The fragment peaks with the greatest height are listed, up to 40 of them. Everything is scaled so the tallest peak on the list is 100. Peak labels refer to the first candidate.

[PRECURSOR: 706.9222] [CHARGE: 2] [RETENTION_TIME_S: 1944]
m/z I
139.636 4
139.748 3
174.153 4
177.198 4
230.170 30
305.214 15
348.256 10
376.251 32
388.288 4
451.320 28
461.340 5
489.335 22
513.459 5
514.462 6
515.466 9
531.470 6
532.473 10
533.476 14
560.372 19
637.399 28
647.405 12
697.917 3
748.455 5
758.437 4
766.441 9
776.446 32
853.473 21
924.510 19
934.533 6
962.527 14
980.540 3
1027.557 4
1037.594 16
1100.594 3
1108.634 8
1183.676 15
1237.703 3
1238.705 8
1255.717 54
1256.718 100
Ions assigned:
- intact tag, 305.21
- a1, 348.26
- b1, 376.25
- y1, 451.32
- a2, 461.34
- b2, 489.34
- b3, 560.37
- y2, 637.40
- b4, 647.41
- precursor-H2O++, 697.92
- a5, 748.46
- b5-H2O, 758.44
- y3, 766.44
- b5, 776.45
- y4, 853.47
- y5, 924.51
- a6, 934.53
- b6, 962.53
- y6, 1037.59
Proposed sequence: [TMTpro]-ALASEWK[TMTpro]
Posterior probability: 0.99
Chemical formula: C53[13C]14H107N11[15N]4O17
Cleavages seen: 6 of 6
Protein match: Neural cell adhesion molecule 1 (Ncam1, P13595)
Protein's organism: Mus musculus

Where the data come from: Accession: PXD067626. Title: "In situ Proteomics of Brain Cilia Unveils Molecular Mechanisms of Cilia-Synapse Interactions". Material from Mus musculus was analysed. Sample details: extract: streptavidin-enriched biotinylated proteins; fraction: fraction 6. Digestion was done with trypsin. The method of fragmentation was HCD.